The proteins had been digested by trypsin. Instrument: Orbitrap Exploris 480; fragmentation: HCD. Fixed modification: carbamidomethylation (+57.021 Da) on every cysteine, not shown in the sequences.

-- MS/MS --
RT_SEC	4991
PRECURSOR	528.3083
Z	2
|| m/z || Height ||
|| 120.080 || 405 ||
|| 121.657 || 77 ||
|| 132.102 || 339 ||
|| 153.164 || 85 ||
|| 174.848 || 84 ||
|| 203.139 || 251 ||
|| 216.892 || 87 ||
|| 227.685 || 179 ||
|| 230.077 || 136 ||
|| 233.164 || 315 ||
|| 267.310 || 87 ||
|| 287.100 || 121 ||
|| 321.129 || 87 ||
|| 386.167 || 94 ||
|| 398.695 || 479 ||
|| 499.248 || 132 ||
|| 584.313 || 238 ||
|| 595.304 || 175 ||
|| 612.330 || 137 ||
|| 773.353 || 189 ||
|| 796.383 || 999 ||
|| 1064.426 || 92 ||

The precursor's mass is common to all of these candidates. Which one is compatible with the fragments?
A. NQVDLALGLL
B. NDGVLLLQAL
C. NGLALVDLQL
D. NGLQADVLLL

NDGVLLLQAL, listed as B. Series b and y, matched ions: 1 for A, 7 for B, 1 for C and 1 for D.

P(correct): 0.99
Ions assigned: 132.102 = y1, 203.139 = y2, 230.077 = b2, 287.100 = b3, 386.167 = b4, 499.248 = b5, 595.304 = b6-NH3, 612.330 = b6